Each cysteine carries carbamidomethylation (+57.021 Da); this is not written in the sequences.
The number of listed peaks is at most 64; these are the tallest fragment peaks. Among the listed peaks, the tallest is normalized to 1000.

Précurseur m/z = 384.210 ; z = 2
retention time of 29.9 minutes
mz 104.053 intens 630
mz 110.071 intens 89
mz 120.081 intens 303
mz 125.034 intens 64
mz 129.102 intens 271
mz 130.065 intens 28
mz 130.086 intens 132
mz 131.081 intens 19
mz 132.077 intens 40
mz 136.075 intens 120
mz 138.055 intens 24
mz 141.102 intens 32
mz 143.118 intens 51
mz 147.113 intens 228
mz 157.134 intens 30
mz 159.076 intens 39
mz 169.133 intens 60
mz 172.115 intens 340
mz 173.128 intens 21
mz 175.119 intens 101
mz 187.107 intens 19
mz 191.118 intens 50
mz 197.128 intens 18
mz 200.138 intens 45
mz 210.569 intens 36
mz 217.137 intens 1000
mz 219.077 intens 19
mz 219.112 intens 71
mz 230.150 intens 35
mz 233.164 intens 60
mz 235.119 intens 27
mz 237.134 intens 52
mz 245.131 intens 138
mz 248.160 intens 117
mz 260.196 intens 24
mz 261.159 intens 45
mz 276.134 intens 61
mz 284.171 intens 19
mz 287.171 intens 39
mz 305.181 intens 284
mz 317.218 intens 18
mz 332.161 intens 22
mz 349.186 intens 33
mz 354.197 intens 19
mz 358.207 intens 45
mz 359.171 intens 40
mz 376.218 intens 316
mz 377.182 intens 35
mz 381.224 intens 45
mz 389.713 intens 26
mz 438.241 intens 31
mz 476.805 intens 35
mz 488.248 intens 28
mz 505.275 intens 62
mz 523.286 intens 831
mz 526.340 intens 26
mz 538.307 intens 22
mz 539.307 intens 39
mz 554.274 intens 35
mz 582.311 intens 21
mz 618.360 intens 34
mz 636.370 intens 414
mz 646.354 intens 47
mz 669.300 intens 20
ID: MLFAGTK
ID confidence: 0.99
Next best: none
Chemical formula: C35H58N8O9S
Monoisotopic mass: 766.4047 Da
Intensity explained: 75%
Protein match: Twinfilin (LOC116298198, A0A6P8I3L8)
Location: 98-104
Measured neutral mass: 766.405 Da
Fragment assignments:
immonium M 104.053
immonium F 120.081
y1-H2O 129.102
y1-NH3 130.086
internal GT-CO 131.081
y1 147.113
internal GT 159.076
internal FA-CO 191.118
a2 217.137
internal FA 219.112
y2-H2O 230.150
internal LF-CO 233.164
b2 245.131
y2 248.160
internal LF 261.159
internal FAG 276.134
y3-H2O 287.171
y3 305.181
y4-H2O 358.207
y4 376.218
internal FAGT 377.182
y5-H2O 505.275
y5 523.286
y6-H2O 618.360
y6 636.370

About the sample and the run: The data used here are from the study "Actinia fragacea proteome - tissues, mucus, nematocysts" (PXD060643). Organism of origin: Actinia fragacea. Conditions of this sample: material: nematocysts; extract: SDT buffer protein extract, trypsin digest. Digestion: trypsin. Measured on Q Exactive HF.